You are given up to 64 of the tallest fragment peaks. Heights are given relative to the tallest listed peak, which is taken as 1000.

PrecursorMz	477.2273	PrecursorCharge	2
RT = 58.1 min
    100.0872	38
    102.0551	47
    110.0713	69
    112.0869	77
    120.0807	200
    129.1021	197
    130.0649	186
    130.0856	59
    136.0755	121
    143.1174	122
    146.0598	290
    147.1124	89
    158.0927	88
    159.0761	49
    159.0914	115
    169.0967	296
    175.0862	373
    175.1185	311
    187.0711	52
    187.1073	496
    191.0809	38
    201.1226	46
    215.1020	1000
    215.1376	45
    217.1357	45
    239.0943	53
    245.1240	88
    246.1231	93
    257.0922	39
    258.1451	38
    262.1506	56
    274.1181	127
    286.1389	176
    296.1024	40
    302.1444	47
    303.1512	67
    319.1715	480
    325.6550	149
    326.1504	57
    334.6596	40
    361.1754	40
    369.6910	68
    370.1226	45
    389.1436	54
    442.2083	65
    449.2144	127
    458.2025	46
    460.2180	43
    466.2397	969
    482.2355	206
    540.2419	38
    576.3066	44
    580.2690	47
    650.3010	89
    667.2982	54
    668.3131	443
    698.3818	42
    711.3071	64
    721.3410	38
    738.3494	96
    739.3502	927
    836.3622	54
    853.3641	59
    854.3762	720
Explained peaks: y1 175.1185; y2 262.1506; y3 319.1715; y4 466.2397; y5 668.3131; y5++ 334.6596; y6 739.3502; y7 854.3762; b2 215.1020; b3 286.1389; y1-NH3 158.0927; y2-NH3 245.1240; y3-NH3 302.1444; y4-NH3 449.2144; y5-H2O 650.3010; y5-H2O++ 325.6550; y5-NH3++ 326.1504; y6-H2O 721.3410; y6-H2O++ 361.1754; y7-H2O 836.3622; a2 187.1073; a3 258.1451; DA-CO internal 159.0761; DA internal 187.0711; AW(ox)-CO internal 246.1231; AW(ox) internal 274.1181; DAW(ox) internal 389.1436; imm R-NH3 112.0869; imm F 120.0807; imm W 159.0914
Call: VDAW(ox)FGSR (moderate)
Measured neutral mass: 952.440 Da

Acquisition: The sample derives from Marchantia polymorpha. Sample details: run type: fraction series; material: thallus with rhizoids; pooled conditions: Tak-1, Tak-2, Mpfer-1, Mpmri-1; extract: strong cation exchange fractionation; fraction: SCX fraction 8. Digestion was done with trypsin. The measurements used Q Exactive Plus as the mass spectrometer and HCD for fragmentation.